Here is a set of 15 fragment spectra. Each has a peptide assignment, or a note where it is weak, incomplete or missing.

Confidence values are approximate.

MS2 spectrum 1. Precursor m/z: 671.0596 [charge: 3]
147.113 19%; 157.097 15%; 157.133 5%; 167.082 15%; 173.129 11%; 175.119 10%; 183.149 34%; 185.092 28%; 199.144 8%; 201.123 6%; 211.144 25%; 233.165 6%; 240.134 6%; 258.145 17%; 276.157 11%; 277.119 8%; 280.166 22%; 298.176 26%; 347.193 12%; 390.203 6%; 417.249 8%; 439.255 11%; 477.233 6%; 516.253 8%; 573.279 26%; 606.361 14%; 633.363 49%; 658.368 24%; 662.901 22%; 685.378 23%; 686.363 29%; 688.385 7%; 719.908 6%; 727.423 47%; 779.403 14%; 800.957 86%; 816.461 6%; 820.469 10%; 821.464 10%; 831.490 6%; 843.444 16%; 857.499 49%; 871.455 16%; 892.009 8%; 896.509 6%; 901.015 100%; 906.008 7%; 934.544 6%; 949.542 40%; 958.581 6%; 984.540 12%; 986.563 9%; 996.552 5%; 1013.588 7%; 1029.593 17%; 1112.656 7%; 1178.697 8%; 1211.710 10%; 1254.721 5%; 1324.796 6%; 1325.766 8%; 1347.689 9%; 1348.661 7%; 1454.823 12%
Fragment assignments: [(901.015, "y16^2+"), (800.957, "y14^2+"), (857.499, "y15^2+"), (633.363, "y17^3+"), (727.423, "y13^2+"), (949.542, "y17^2+"), (183.149, "a2"), (185.092, "int PS"), (298.176, "b3"), (211.144, "b2"), (662.901, "y12^2+"), (280.166, "b3-H2O"), (147.113, "y1"), (258.145, "y2-H2O"), (157.097, "int PS-CO"), (167.082, "int PS-H2O"), (606.361, "y11^2+"), (347.193, "y3"), (173.129, "int SL-CO"), (276.157, "y2"), (1211.710, "y11"), (199.144, "int VV"), (892.009, "y16-H2O^2+"), (277.119, "int FE"), (390.203, "int LFE"), (201.123, "int SL"), (477.233, "int SLFE"), (1324.796, "y12"), (996.552, "y9-NH3")]
Leading candidate: IPSLFEIVVR(me)PTGQLAEK
ID confidence: high, 90%
Monoisotopic mass: 2010.1514 Da
Backbone bonds with an ion: 10 of 17
Measured neutral mass: 2010.157 Da

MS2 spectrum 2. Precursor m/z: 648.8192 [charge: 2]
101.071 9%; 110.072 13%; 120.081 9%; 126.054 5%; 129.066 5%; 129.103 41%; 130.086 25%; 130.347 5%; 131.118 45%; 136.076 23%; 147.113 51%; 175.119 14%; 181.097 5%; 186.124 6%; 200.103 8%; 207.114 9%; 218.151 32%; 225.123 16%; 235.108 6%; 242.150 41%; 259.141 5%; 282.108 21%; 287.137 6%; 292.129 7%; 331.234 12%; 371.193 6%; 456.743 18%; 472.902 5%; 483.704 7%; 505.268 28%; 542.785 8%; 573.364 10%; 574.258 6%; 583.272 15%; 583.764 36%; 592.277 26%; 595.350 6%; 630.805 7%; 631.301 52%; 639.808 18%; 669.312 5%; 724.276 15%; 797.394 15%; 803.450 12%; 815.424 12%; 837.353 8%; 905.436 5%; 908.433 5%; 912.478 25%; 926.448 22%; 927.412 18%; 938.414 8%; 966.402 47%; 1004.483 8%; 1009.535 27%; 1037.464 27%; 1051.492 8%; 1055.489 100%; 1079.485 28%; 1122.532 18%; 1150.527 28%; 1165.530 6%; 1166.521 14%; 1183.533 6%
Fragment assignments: [(1055.489, "y9"), (147.113, "y1"), (966.402, "b8"), (129.103, "y1-H2O"), (242.150, "b2"), (583.764, "y10-NH3^2+"), (218.151, "y2"), (1150.527, "b10"), (1079.485, "b9"), (1037.464, "y9-H2O"), (592.277, "y10^2+"), (130.086, "y1-NH3"), (926.448, "y8"), (639.808, "parent-H2O^2+"), (1122.532, "a10"), (225.123, "b2-NH3"), (724.276, "b6"), (583.272, "y10-H2O^2+"), (797.394, "y7"), (1166.521, "y10-NH3"), (331.234, "y3"), (573.364, "y5"), (101.071, "imm. Q"), (1051.492, "a9"), (837.353, "b7"), (938.414, "a8"), (371.193, "b3"), (1165.530, "y10-H2O"), (1183.533, "y10"), (908.433, "y8-H2O")]
Leading candidate: LQEESDLELAK with a sodium ion in place of a proton (+21.982 Da); the site is not settled
ID confidence: high, 90%
Measured neutral mass: 1295.624 Da

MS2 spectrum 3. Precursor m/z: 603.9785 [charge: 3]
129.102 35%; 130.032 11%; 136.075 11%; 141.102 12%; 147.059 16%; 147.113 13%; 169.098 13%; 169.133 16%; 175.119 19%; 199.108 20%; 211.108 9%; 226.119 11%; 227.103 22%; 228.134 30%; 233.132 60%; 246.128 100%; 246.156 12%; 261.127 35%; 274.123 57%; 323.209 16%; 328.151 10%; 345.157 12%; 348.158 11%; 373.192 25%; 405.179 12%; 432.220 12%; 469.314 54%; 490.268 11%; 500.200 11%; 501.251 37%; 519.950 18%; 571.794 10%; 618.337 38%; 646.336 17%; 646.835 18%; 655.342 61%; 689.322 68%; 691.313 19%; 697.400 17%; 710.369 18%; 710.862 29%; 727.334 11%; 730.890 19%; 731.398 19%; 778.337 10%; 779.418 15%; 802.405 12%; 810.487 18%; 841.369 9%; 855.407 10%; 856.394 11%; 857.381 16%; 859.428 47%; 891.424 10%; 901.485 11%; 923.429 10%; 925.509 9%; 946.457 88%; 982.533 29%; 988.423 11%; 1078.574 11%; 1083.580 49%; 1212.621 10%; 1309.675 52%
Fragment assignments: [(246.128, "a2"), (655.342, "y12^2+"), (274.123, "b2"), (469.314, "y4"), (1309.675, "y12"), (1083.580, "y10"), (501.251, "b4"), (129.102, "y1-H2O"), (228.134, "int VQ"), (710.862, "y13-NH3^2+"), (982.533, "y9"), (373.192, "b3"), (227.103, "int PE"), (199.108, "int PE-CO"), (710.369, "y13-H2O^2+"), (646.835, "y12-NH3^2+"), (810.487, "y7"), (646.336, "y12-H2O^2+"), (697.400, "y6"), (147.059, "a1"), (323.209, "int PPK"), (147.113, "y1"), (226.119, "int QP"), (500.200, "int PETGD"), (1212.621, "y11"), (328.151, "int PET"), (925.509, "y8")]
Leading candidate: C(pam)VVQPETGDLNNPPKK
ID confidence: moderate, 75%
Measured neutral mass: 1808.914 Da

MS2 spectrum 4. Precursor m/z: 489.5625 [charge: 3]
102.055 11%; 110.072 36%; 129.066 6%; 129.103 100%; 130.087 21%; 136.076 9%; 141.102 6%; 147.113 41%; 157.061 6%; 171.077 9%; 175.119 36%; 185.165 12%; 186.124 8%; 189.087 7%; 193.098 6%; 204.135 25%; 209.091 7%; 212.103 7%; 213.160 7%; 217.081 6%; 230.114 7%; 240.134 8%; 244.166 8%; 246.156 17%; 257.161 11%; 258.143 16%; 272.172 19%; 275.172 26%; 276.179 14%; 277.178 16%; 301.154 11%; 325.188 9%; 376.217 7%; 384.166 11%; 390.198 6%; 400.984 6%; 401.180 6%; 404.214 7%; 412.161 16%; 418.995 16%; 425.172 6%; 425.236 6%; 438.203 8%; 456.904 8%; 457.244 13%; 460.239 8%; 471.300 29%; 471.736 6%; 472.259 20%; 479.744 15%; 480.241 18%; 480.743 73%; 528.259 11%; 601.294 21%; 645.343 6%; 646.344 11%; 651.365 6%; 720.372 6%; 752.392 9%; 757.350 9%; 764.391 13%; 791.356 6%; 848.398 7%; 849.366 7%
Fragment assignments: [(129.103, "y1-H2O"), (147.113, "y1"), (110.072, "imm. H"), (130.087, "y1-NH3"), (601.294, "y6"), (412.161, "b3"), (528.259, "y10^2+"), (301.154, "y6^2+"), (102.055, "imm. E"), (384.166, "a3"), (136.076, "imm. Y"), (390.198, "y4")]
Leading candidate: (pyro)-EYHPDKNPNAGDK
ID confidence: very low, 35%
Measured neutral mass: 1465.666 Da

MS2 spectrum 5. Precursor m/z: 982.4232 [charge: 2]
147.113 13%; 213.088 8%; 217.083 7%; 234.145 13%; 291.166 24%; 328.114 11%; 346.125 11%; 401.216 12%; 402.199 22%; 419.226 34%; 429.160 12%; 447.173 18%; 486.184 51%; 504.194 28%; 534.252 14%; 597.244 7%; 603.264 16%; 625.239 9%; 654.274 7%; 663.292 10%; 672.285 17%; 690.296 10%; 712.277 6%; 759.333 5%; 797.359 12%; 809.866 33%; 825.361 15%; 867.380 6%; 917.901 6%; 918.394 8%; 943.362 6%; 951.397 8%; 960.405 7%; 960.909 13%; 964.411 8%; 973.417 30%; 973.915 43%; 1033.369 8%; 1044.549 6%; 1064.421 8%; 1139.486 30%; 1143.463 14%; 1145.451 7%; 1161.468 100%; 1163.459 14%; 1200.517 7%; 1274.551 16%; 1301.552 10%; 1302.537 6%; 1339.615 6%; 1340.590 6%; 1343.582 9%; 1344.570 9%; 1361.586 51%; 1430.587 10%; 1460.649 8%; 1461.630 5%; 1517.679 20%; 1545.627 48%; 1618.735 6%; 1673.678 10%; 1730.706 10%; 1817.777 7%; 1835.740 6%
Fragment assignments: [(973.915, "parent-NH3^2+"), (1139.486, "b11-H2O"), (973.417, "parent-H2O^2+"), (672.285, "b13^2+"), (534.252, "y5"), (234.145, "y2"), (147.113, "y1"), (1430.587, "b14"), (1730.706, "b17"), (597.244, "b5"), (1835.740, "y18")]
Leading candidate: KEESTAASETTEGSQGDSK and a sodium ion in place of a proton (+21.982 Da), position not fixed by the fragments
ID confidence: low, 40%
Measured neutral mass: 1962.832 Da

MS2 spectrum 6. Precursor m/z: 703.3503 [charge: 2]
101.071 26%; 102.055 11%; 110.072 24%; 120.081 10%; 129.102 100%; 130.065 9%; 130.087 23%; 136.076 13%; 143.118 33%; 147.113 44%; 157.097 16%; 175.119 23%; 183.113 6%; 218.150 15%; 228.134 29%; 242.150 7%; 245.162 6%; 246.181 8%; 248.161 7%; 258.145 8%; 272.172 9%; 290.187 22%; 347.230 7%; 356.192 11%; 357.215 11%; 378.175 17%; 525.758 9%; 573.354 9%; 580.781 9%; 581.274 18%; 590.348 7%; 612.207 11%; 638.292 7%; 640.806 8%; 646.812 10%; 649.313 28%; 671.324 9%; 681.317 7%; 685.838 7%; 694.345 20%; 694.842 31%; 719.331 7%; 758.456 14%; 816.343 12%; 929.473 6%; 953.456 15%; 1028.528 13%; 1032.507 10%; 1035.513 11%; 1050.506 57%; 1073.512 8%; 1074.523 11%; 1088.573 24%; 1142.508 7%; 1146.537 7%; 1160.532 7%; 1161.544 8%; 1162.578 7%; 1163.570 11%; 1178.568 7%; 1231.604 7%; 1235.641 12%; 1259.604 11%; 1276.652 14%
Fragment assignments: [(129.102, "y1-H2O"), (1050.506, "y10"), (147.113, "y1"), (694.842, "parent-NH3^2+"), (228.134, "b2"), (101.071, "imm. Q"), (130.087, "y1-NH3"), (694.345, "parent-H2O^2+"), (581.274, "y11-NH3^2+"), (953.456, "y9"), (816.343, "b7"), (356.192, "b3"), (1259.604, "b12"), (646.812, "y12^2+"), (1032.507, "y10-H2O"), (525.758, "y10^2+"), (580.781, "y11-H2O^2+"), (246.181, "y2"), (1161.544, "y11-NH3"), (258.145, "int GIS"), (1160.532, "b11"), (638.292, "y12-NH3^2+"), (590.348, "y6"), (1142.508, "b11-H2O"), (1178.568, "y11")]
Leading candidate: LNQPPEDGISSVK with a sodium ion in place of a proton (+21.982 Da); the site is not settled
ID confidence: high, 90%
Measured neutral mass: 1404.686 Da

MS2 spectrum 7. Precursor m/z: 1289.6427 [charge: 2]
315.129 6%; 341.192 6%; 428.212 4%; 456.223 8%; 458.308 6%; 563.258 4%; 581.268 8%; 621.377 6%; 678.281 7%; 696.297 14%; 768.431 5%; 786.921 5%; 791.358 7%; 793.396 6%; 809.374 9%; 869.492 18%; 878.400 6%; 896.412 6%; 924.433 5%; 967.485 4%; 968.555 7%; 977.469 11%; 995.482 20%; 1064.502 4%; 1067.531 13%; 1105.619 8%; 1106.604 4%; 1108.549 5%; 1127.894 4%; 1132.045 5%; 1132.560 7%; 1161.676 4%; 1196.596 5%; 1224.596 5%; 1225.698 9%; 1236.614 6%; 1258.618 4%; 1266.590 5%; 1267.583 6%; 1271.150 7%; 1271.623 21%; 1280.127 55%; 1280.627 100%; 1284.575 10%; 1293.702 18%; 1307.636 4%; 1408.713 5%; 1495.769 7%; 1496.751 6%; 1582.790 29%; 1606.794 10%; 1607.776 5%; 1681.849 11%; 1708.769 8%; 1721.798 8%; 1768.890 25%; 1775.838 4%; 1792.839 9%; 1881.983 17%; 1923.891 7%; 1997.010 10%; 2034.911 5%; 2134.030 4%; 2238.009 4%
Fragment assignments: [(1280.627, "parent-NH3^2+"), (1280.127, "parent-H2O^2+"), (1582.790, "y14"), (1768.890, "y16"), (995.482, "b9"), (1293.702, "y11"), (869.492, "y7"), (1881.983, "y17"), (696.297, "b6"), (1067.531, "y19^2+"), (977.469, "b9-H2O"), (1681.849, "y15"), (1284.575, "b12"), (1997.010, "y18"), (809.374, "b7"), (1708.769, "b16"), (1105.619, "y9"), (581.268, "b5"), (1495.769, "y13"), (968.555, "y8"), (791.358, "b7-H2O"), (678.281, "b6-H2O"), (621.377, "y5"), (896.412, "b8"), (878.400, "b8-H2O"), (458.308, "y4"), (1224.596, "y22^2+"), (1132.045, "y20^2+"), (1408.713, "y12"), (768.431, "y6"), (563.258, "b5-H2O"), (2134.030, "y19"), (967.485, "a9"), (1064.502, "b10-H2O")]
Leading candidate: EGKEHDLSVSSDSTHVTFYGLLR as its M+1 isotope
ID confidence: very high, 99%
Monoisotopic mass: 2576.2507 Da
Backbone bonds with an ion: 17 of 22
Measured neutral mass: 2577.271 Da (M+1 peak)

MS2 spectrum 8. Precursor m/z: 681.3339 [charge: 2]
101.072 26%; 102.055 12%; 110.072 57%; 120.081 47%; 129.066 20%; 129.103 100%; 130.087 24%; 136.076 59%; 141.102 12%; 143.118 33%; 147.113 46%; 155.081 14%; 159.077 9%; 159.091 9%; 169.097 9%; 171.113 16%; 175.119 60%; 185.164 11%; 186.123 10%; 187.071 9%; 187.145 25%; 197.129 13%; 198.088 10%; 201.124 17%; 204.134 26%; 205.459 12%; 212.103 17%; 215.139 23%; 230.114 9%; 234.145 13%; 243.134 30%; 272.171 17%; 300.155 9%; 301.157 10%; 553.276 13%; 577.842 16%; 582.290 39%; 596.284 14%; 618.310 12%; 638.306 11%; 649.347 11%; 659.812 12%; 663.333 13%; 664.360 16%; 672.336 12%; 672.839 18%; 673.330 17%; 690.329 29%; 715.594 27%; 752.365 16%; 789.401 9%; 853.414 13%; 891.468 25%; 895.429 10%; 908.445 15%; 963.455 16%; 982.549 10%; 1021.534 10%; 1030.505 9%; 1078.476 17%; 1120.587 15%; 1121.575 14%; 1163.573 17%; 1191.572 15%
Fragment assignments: [(175.119, "y1"), (136.076, "imm. Y"), (110.072, "imm. H"), (143.118, "a2"), (690.329, "y5"), (101.072, "imm. Q"), (1078.476, "y8"), (171.113, "b2"), (963.455, "y7"), (1191.572, "y9"), (596.284, "y9^2+"), (553.276, "y4"), (672.336, "b6"), (789.401, "y6")]
Leading candidate: GILDC(pam)VHQSYR
ID confidence: high, 90%
Monoisotopic mass: 1360.6558 Da
Backbone bonds with an ion: 7 of 10
Measured neutral mass: 1360.653 Da

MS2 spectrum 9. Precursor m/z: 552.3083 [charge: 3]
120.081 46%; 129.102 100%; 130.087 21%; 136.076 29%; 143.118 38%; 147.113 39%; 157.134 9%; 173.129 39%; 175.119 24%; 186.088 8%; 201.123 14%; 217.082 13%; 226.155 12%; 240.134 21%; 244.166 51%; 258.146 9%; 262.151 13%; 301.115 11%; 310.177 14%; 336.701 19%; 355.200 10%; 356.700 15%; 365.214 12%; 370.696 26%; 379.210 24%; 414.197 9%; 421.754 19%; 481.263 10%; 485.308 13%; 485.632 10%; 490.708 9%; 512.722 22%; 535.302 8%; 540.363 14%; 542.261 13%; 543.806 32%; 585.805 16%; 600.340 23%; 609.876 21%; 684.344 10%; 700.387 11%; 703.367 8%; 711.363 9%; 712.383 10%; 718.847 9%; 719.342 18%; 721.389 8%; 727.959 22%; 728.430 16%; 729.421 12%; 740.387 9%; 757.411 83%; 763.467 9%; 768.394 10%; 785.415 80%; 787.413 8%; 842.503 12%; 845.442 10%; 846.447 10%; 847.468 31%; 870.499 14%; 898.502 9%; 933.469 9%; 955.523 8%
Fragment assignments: [(129.102, "y1-H2O"), (757.411, "b6"), (785.415, "y7"), (244.166, "y2"), (120.081, "imm. F"), (147.113, "y1"), (370.696, "b6-NH3^2+"), (379.210, "b6^2+"), (600.340, "y5"), (130.087, "y1-NH3"), (585.805, "b10^2+"), (870.499, "b7"), (485.308, "y4"), (729.421, "a6"), (226.155, "y2-H2O"), (842.503, "a7"), (700.387, "b5"), (301.115, "int GQD"), (481.263, "y13^3+"), (355.200, "y3-NH3"), (768.394, "y7-NH3"), (712.383, "y13-H2O^2+"), (414.197, "int IGQD"), (898.502, "y8"), (711.363, "y6-NH3"), (740.387, "b6-NH3"), (955.523, "y9"), (721.389, "y13^2+"), (186.088, "int GQ")]
Leading candidate: (cam)-RPKNFGIGQDIQPK
ID confidence: moderate, 65%
Other possibilities: RPK(cam)NFGIGQDIQPK [very low, 5%]
Positional isomers that this scan does not fully resolve.
Measured neutral mass: 1653.903 Da

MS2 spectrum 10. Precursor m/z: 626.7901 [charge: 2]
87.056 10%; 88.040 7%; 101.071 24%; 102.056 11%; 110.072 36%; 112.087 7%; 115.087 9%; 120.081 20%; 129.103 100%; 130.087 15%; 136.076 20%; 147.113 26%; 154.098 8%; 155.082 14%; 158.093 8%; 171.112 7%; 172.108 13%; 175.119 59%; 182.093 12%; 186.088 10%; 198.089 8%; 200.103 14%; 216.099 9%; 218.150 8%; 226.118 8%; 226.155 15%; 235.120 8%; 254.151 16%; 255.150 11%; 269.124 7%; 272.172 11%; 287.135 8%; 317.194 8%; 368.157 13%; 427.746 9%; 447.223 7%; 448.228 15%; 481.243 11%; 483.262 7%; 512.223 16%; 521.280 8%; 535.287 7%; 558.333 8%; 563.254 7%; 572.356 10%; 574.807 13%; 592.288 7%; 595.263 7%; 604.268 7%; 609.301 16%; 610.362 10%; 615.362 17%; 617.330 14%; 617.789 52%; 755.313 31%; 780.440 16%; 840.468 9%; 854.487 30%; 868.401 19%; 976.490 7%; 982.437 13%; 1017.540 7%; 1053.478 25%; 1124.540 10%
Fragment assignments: [(175.119, "y1"), (617.789, "parent-H2O^2+"), (755.313, "y5"), (1053.478, "y8"), (101.071, "a1"), (136.076, "imm. Y"), (868.401, "y6"), (609.301, "b6-NH3"), (512.223, "y3"), (200.103, "b2"), (172.108, "a2"), (982.437, "y7"), (368.157, "b4-NH3"), (182.093, "b2-H2O"), (481.243, "b5-NH3"), (87.056, "imm. N"), (158.093, "y1-NH3"), (112.087, "imm. R-NH3"), (88.040, "imm. D")]
Leading candidate: QAANLQDC(pam)YR
ID confidence: moderate, 75%
Measured neutral mass: 1251.566 Da

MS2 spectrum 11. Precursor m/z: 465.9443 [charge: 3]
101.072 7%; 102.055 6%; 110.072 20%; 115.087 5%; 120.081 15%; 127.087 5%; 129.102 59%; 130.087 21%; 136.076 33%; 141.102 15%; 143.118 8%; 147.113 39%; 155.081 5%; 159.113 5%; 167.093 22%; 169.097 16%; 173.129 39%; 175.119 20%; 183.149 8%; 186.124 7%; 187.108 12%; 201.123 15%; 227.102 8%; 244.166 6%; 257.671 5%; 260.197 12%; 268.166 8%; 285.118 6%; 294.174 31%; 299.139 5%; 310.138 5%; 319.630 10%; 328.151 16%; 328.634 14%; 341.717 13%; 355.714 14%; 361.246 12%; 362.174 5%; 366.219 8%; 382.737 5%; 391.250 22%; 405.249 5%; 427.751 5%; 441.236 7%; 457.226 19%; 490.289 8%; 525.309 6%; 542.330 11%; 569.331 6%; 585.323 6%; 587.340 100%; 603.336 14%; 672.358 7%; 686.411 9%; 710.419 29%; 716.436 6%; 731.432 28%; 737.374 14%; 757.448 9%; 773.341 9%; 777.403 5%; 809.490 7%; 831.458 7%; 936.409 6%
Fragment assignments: [(587.340, "y5"), (129.102, "y1-H2O"), (147.113, "y1"), (294.174, "y5^2+"), (710.419, "b6"), (130.087, "y1-NH3"), (328.151, "int PET"), (355.714, "b6^2+"), (361.246, "y3"), (260.197, "y2"), (542.330, "b4"), (686.411, "y6"), (757.448, "y7"), (490.289, "y4"), (268.166, "int VPA"), (186.124, "b1"), (809.490, "b7"), (441.236, "int PETL"), (102.055, "imm. E"), (569.331, "y5-H2O"), (525.309, "b4-NH3"), (405.249, "b7^2+"), (427.751, "y8^2+"), (310.138, "int PET-H2O")]
Leading candidate: (cam)-KKEVPAVPETLK
ID confidence: low, 60%
Other possibilities: K(cam)KEVPAVPETLK [very low, 15%]
Positional isomers that this scan does not fully resolve.
Measured neutral mass: 1394.811 Da

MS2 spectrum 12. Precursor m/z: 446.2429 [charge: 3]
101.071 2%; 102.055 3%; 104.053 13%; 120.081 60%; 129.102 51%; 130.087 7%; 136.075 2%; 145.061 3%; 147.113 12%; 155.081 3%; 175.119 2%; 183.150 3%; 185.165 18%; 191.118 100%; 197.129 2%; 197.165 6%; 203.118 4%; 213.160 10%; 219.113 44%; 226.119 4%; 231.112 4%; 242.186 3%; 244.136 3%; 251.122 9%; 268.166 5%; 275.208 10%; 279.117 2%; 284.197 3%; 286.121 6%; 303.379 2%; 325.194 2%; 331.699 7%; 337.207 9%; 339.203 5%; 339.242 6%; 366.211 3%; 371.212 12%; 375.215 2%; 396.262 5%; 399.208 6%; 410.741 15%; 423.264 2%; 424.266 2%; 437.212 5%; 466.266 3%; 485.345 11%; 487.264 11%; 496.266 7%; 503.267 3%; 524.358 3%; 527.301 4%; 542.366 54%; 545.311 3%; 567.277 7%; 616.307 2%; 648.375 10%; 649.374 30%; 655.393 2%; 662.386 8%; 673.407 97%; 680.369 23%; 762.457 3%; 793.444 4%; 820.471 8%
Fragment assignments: nothing assigned
Leading candidate: no confident match
Measured neutral mass: 1335.707 Da

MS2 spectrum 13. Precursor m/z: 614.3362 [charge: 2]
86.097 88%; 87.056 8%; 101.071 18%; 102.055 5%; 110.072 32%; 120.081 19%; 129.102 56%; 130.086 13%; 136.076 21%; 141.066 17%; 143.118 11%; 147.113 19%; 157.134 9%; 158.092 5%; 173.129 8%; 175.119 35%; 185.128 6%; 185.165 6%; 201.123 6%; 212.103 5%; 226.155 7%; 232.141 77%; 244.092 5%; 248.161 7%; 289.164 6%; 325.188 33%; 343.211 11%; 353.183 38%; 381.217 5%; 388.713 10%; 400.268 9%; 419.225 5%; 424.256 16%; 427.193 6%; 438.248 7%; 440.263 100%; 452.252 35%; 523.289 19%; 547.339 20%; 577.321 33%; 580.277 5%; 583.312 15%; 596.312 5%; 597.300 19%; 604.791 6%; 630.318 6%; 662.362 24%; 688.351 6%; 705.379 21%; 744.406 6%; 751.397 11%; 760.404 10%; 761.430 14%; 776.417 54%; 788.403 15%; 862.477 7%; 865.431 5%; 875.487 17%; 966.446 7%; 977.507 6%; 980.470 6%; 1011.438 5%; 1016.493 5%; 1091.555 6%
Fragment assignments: [(440.263, "y4"), (86.097, "imm. L/I"), (776.417, "y7"), (353.183, "b4"), (175.119, "y1"), (452.252, "b5"), (325.188, "a4"), (577.321, "y5"), (110.072, "imm. H"), (705.379, "y6"), (523.289, "b6"), (101.071, "imm. Q"), (875.487, "y8"), (424.256, "a5"), (788.403, "b8"), (343.211, "y3"), (388.713, "y7^2+"), (438.248, "y8^2+"), (688.351, "y6-NH3"), (102.055, "imm. E"), (212.103, "a3"), (158.092, "y1-NH3")]
Leading candidate: (pyro)-EAGLVAQHPPAR
ID confidence: moderate, 75%
Measured neutral mass: 1226.658 Da

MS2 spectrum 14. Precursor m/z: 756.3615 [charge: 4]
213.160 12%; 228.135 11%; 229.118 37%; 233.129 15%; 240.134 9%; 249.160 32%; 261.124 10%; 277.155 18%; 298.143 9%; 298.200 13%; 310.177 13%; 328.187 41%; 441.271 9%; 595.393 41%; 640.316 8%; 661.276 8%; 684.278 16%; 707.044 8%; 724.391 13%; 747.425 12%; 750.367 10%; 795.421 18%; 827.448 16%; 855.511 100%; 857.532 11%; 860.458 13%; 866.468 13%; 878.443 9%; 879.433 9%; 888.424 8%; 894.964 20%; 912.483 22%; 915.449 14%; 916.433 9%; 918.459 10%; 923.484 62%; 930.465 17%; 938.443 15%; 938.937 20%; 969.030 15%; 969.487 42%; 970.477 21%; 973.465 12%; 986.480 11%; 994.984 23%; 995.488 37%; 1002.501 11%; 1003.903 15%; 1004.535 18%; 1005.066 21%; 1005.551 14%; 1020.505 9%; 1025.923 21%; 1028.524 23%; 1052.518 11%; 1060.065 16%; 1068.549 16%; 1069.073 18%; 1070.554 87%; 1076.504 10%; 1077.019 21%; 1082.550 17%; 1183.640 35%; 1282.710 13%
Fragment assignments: nothing assigned
Leading candidate: unassigned
Measured neutral mass: 3021.417 Da

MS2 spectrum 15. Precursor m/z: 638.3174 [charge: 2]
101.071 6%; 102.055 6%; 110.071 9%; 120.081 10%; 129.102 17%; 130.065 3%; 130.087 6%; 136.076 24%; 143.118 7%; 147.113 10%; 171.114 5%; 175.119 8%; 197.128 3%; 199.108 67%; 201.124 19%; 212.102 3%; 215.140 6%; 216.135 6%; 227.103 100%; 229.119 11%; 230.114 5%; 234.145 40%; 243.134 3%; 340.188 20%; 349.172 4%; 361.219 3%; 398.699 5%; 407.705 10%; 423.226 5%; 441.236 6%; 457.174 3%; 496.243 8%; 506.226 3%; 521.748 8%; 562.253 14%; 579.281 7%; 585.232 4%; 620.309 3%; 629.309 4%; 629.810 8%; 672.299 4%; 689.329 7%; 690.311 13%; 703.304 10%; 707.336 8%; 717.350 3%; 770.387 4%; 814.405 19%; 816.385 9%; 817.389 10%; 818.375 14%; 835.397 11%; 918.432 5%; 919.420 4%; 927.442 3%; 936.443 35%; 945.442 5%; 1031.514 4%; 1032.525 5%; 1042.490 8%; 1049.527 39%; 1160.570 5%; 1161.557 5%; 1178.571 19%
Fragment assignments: [(234.145, "y2"), (129.102, "y1-H2O"), (120.081, "imm. F"), (147.113, "y1"), (110.071, "imm. H"), (496.243, "y4"), (629.810, "parent-NH3^2+"), (521.748, "b8^2+"), (1042.490, "b8"), (101.071, "a1"), (130.087, "y1-NH3"), (216.135, "y2-H2O"), (423.226, "y7^2+"), (629.309, "parent-H2O^2+"), (349.172, "y3"), (927.442, "b7")]
Leading candidate: QC(pam)QLHVFDSK
ID confidence: very low, 30%
Measured neutral mass: 1274.620 Da

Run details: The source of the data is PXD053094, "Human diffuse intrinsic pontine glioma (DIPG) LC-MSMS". Species sampled: Homo sapiens. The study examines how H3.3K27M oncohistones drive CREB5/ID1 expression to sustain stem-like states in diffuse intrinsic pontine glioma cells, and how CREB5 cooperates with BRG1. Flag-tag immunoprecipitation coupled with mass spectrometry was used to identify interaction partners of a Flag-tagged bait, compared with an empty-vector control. Sample details: material: anti-Flag immunoprecipitate from whole-cell lysate; extract: Flag affinity pull-down, SDS-PAGE gel bands. Cleaved with trypsin. Peptides were fragmented with HCD and the spectra were recorded on Q Exactive HF.